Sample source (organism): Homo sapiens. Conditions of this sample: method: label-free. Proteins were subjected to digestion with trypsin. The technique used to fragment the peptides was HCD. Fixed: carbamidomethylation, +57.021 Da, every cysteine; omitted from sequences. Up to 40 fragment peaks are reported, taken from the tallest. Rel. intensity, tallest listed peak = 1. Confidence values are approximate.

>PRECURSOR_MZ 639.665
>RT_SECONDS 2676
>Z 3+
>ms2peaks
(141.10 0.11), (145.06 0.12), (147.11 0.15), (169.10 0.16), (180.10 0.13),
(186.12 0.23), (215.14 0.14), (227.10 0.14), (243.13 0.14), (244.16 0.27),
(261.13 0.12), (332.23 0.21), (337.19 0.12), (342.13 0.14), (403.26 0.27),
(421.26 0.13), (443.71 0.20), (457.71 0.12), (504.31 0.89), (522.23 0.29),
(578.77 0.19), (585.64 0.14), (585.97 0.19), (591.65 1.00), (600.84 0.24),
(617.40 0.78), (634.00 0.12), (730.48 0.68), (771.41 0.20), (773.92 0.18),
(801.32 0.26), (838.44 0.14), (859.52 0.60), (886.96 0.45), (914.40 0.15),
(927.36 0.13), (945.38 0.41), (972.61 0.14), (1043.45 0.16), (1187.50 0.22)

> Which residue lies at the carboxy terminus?
Residue: lysine (K).

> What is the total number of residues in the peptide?
It contains 18 residues.

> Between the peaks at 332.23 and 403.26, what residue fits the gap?
Observed 71.03, residue mass 71.04, matched to alanine (A).

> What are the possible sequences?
{"GSPEDKDSEIELLTAGKK": 0.99}

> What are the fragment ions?
y16+++ = 591.65; y5+ = 504.31; y6+ = 617.40; y7+ = 730.48; y8+ = 859.52; y16++ = 886.96; b9+ = 945.38; y4+ = 403.26; GK internal = 186.12; b11+ = 1187.50; y3+ = 332.23; y14++ = 773.92; y1+ = 147.11; LT internal = 215.14; PED internal = 342.13; y15++ = 838.44; PE internal = 227.10; EI internal = 243.13; y9+ = 972.61; y8-H2O++ = 421.26; b9-H2O+ = 927.36; b2+ = 145.06